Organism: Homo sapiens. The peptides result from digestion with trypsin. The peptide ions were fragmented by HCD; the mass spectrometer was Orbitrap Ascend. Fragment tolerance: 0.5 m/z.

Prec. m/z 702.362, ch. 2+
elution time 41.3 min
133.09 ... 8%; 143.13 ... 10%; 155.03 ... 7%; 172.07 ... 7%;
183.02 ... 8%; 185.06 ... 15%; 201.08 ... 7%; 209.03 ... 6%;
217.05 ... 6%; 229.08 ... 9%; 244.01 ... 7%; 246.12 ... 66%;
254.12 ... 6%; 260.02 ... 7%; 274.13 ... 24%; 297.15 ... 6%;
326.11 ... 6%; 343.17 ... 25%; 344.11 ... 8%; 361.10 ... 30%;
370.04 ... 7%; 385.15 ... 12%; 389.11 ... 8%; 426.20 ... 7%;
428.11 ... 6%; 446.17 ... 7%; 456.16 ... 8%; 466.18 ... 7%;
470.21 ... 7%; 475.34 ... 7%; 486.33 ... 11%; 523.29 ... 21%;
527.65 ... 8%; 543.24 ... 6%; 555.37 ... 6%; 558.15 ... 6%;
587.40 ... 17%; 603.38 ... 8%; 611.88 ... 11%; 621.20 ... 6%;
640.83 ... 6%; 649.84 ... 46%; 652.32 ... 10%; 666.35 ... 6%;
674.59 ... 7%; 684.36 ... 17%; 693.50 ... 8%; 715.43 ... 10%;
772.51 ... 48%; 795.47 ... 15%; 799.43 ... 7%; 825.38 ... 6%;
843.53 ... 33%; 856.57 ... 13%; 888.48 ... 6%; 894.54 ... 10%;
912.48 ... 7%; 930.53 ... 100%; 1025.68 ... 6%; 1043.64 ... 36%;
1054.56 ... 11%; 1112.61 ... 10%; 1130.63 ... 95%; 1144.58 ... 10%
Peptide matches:
1. C[+57.0215]LSLSAGQTTLSR[+10.0083] (0.99)
PTMs: carbamidomethylation on C1 and a heavy SILAC label on R13; Formula: C50[13C]6H100N14[15N]4O21S; Bond coverage: 10 of 12; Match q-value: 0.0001; Taxon: Homo sapiens; Precursor neutral mass: 1402.709 Da; Residues the ladder does not order: C1-L2, L11-S12
Peak assignments: 930.53 = y9+; 1130.63 = y11+; 246.12 = a2+; 772.51 = y7+; 1043.64 = y10+; 843.53 = y8+; 361.10 = b3+; 343.17 = b3-H2O+; 274.13 = b2+; 587.40 = y5+; 185.06 = y1+; 385.15 = y3+; 486.33 = y4+; 715.43 = y6+; 1112.61 = y11-H2O+; 456.16 = b4-H2O+; 133.09 = a1+; 693.50 = precursor-H2O++; 799.43 = b8-H2O+; 912.48 = y9-H2O+; 254.12 = y2-H2O+; 1025.68 = y10-H2O+; 543.24 = b5-H2O+